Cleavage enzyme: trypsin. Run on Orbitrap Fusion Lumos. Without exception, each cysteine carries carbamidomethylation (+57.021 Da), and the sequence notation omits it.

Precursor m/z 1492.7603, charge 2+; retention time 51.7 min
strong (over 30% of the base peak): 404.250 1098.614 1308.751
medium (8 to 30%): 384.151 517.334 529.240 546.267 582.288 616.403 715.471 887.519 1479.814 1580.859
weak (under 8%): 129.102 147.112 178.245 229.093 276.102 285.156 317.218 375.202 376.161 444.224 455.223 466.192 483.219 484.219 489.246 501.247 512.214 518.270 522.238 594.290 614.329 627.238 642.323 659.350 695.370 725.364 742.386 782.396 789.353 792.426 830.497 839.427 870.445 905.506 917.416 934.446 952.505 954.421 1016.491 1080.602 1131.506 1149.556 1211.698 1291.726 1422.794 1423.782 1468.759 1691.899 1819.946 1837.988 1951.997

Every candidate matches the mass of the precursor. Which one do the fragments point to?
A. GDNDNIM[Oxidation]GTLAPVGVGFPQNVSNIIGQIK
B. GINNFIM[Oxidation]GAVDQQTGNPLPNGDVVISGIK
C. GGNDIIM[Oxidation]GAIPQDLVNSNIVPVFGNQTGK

Result: B, GINNFIM[Oxidation]GAVDQQTGNPLPNGDVVISGIK. Match counts for b and y ions: 1 for A, 19 for B and 2 for C.

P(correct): 0.99
Ions assigned: 147.11: y1+ | 317.22: y3+ | 404.25: y4+ | 517.33: y5+ | 616.40: y6+ | 715.47: y7+ | 830.50: y8+ | 887.52: y9+ | 1098.61: y11+ | 1211.70: y12+ | 1308.75: y13+ | 1422.79: y14+ | 1479.81: y15+ | 1580.86: y16+ | 1952.00: y19+ | 285.16: b3+ | 546.27: b5+ | 659.35: b6+ | 934.45: b9+ | 129.10: y1-H2O+ | 1080.60: y11-H2O+ | 1291.73: y13-NH3+ | 1691.90: y17-NH3+ | 1819.95: y18-NH3+ | 529.24: b5-NH3+ | 642.32: b6-NH3+ | 742.39: b7-CH4SO+ | 789.35: b7-NH3+ | 870.45: b9-CH4SO+ | 917.42: b9-NH3+ | 1016.49: b10-NH3+ | 1131.51: b11-NH3+ | 518.27: a5+ | 229.09: internal NN | 276.10: internal M[Oxidation]GA | 375.20: internal NFI | 376.16: internal NNF | 384.15: internal PNGD | 483.22: internal PNGDV | 489.25: internal INNF | 522.24: internal NFIM[Oxidation] | 582.29: internal PNGDVV | 594.29: internal PLPNGD